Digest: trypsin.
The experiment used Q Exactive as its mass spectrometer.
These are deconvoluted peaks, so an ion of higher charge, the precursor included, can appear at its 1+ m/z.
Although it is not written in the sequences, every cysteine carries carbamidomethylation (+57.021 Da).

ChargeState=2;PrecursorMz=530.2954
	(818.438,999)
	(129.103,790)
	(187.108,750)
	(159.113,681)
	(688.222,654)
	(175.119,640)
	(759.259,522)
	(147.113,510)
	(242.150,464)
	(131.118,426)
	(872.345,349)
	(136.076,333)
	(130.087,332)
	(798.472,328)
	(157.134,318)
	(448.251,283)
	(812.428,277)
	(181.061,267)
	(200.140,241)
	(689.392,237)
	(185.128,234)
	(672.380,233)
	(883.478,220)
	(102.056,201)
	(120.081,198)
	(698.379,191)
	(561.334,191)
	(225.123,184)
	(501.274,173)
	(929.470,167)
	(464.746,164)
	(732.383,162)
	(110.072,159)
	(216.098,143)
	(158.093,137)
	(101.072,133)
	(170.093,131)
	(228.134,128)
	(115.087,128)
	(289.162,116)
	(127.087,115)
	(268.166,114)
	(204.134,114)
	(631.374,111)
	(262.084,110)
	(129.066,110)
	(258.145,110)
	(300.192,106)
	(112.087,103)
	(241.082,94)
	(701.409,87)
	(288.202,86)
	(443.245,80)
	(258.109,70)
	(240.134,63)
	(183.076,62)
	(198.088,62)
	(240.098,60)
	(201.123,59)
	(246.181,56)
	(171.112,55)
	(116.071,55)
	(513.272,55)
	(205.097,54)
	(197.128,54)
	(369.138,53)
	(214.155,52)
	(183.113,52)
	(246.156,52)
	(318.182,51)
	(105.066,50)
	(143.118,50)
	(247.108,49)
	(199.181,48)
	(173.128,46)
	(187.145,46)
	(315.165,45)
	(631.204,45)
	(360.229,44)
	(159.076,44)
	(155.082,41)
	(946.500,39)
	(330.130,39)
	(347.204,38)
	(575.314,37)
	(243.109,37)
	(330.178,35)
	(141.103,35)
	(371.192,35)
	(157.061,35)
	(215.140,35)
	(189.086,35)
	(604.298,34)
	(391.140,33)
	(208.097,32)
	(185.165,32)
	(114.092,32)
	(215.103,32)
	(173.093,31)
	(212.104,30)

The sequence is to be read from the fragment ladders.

Precursor (2+) at m/z 530.2954: neutral mass 1058.576 Da.

y fragments, read from the C-terminus, starting with one water and one proton (19.018):
y1 175.119: +156.101 = R
y2 246.156: +71.037 = A
y3 347.204: +101.048 = T
y4 448.251: +101.047 = T
y5 561.334: +113.083 = L/I
y6 689.392: +128.058 = Q
y7 818.438: +129.046 = E
y8 946.500: +128.062 = Q
Taking the last y ion from MH+ leaves 113.08 = L/I

b series read N-terminus first; origin at a proton (1.007):
b2 242.150: +241.143 = tentatively L/I + Q, order unknown
b3 371.192: +129.042 = E

The peptide comes out as LQEQITTAR, calculated mass 1058.572 Da. The ladders do not distinguish L from I.

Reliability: 99%
Labelled peaks: Imm-Q 101.07, Imm-E 102.06, Imm-R-NH3 112.09, y1-NH3 158.09, y1 175.12, a2 214.16, b2-NH3 225.12, b2 242.15, y2 246.16, y3-NH3 330.18, y3 347.20, b3 371.19, y4 448.25, y8-H2O++ 464.75, y5 561.33, y6 689.39, y7 818.44, y8-NH3 929.47, y8 946.50